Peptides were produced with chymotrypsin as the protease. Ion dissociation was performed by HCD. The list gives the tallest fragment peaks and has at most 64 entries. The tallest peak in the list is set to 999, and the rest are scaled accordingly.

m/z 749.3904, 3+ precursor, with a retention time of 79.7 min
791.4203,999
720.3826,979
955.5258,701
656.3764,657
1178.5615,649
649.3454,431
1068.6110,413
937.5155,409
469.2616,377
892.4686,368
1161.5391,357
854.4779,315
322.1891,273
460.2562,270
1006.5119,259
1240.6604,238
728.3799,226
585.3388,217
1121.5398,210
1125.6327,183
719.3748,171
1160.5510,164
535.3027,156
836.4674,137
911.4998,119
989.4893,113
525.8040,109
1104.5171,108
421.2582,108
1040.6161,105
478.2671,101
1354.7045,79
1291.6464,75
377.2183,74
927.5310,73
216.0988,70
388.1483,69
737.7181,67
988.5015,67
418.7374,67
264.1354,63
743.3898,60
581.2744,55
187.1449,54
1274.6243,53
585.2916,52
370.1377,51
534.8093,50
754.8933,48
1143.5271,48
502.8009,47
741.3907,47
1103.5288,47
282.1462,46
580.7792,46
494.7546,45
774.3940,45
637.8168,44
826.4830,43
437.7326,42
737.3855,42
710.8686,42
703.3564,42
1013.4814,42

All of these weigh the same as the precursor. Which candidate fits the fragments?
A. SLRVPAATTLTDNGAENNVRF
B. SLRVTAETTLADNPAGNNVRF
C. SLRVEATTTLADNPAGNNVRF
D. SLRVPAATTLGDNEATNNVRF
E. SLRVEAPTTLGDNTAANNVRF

E fits best.

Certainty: firm, 99%
Fragment annotation:
216.10  int NT
322.19  y2+
377.22  b7++
388.15  int GDNT
418.74  b8-H2O++
421.26  y3+
437.73  y8-H2O++
469.26  b9-H2O++
478.27  b9++
494.75  y9-H2O++
525.80  b10-H2O++
534.81  b10++
535.30  y4+
580.78  y11-H2O++
581.27  y11-NH3++
585.29  int PTTLGD
585.34  b5+
637.82  y12-NH3++
649.35  y5+
656.38  b6+
703.36  y6-NH3+
719.37  b14-H2O++
720.38  y6+
728.38  b14++
743.39  p-H2O+++
754.89  b15-H2O++
774.39  y7-NH3+
791.42  y7+
826.48  a8+
836.47  b8-H2O+
854.48  b8+
892.47  y8+
927.53  a9+
937.52  b9-H2O+
955.53  b9+
988.50  y9-H2O+
989.49  y9-NH3+
1006.51  y9+
1040.62  a10+
1068.61  b10+
1103.53  y10-H2O+
1104.52  y10-NH3+
1121.54  y10+
1125.63  b11+
1160.55  y11-H2O+
1161.54  y11-NH3+
1178.56  y11+
1240.66  b12+
1274.62  y12-NH3+
1291.65  y12+
1354.70  b13+